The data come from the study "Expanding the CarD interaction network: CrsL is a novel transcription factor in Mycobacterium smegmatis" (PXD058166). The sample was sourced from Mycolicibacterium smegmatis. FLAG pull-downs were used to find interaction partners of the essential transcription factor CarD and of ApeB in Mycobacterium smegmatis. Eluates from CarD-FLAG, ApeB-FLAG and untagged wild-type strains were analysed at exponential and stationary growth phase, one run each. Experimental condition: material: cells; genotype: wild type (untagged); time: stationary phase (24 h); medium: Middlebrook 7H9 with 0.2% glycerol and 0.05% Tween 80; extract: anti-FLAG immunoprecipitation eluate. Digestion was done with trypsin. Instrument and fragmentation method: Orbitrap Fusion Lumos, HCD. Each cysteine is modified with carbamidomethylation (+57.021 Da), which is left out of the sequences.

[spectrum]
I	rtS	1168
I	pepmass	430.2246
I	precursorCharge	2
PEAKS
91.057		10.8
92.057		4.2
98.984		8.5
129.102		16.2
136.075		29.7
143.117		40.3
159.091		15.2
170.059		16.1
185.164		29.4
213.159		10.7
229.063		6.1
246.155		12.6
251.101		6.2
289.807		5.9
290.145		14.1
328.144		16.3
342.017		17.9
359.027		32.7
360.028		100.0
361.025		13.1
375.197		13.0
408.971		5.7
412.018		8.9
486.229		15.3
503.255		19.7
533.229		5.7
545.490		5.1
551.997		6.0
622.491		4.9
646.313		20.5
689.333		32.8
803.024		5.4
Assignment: AVWQEAR (95%)
Mods: none | Chemical formula: C38H58N12O11 | Monoisotopic mass: 858.4348 Da | Error: -0.2 ppm | Explained intensity: 27% | From protein: Propane 2-monooxygenase, hydroxylase component small subunit (mimC, I7FA35) | Residues: 209-215 | Measured neutral mass: 858.435 Da
Peak annotations:
246.155,y2
375.197,y3
503.255,y4
689.333,y5
486.229,y4-NH3
143.117,a2
159.091,imm W